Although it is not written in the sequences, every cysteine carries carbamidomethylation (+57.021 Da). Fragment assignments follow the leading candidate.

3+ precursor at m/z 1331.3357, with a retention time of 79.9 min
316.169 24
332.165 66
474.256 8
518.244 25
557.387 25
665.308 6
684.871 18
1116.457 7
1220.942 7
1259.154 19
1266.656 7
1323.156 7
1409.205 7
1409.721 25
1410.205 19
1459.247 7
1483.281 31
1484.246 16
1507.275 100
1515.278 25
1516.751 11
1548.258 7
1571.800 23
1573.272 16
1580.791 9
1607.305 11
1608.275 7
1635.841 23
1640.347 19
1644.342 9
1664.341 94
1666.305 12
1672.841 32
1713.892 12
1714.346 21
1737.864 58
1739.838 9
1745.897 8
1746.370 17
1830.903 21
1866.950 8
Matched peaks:
int. MAL 316.169
b3 332.165
b4 518.244
y4 557.387
b5 665.308
y12^2 684.871
y35^3 1220.942
y25^2 1323.156
y27^2 1409.205
y29^2 1507.275
y30^2 1571.800
y31^2 1607.305
y32^2 1635.841
y33^2 1664.341
y34^2 1737.864
y35^2 1830.903
Interpretation: M(+15.99)IAWFGGAEPVTAEGAMALASAYQAIGQNPQATDLIRR
Match confidence: 90%
Modified residues: oxidation on M1
Calculated mass: 3990.9720 Da
Error: +3.3 ppm
Protein match: Soluble lytic murein transglycosylase SdpA (sdpA, A0A0H3C7P1)
Species: Caulobacter vibrioides

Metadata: The sample derives from Caulobacter vibrioides. Experimental condition: strain: NA1000 derivative; material: cells; extract: anti-FLAG co-immunoprecipitation after formaldehyde crosslinking. The protein sample was treated with trypsin for digestion. Fragmentation by HCD; spectra measured on Q Exactive Plus.